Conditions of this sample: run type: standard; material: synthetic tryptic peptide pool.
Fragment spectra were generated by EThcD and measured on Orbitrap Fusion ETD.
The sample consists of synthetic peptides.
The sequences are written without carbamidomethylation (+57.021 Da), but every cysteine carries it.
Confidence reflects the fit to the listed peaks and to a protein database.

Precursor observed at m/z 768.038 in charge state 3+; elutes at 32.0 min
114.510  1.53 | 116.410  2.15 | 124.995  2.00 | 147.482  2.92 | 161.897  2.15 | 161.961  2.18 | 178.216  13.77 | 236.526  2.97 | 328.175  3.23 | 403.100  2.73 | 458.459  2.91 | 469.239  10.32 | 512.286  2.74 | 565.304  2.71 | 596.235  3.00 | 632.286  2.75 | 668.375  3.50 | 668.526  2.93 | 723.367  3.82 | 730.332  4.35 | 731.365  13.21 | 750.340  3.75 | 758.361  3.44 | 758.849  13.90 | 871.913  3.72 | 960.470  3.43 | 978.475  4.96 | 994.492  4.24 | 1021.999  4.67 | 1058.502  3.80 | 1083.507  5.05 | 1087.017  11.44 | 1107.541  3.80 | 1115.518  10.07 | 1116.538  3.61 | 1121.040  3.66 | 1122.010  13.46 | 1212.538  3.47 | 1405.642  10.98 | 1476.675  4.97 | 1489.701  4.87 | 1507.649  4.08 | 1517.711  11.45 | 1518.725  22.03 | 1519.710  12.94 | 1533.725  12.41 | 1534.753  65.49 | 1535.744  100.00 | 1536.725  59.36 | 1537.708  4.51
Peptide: GGESDLGPQPQELGPGDGVGGPPGK
Confidence: 0.90
Could also be: nothing close
Modifications: none | Elemental formula: C97H152N28O37 | Matched intensity: 26% | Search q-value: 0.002 | Stretches of unproven order: G1-E3, S4-P8, P10-Q11, P15-G16, G18-V19, G20-K25
Identified fragments: 469.239: y(11)^2, 512.286: y(6), 668.375: y(8), 723.367: z(16)^2, 730.332: c(8), 731.365: y(16)^2, 978.475: z(12), 994.492: y(12), 1021.999: z(22)^2, 1083.507: c(11), 1212.538: c(12), 1519.710: b(16), 1536.725: c(16)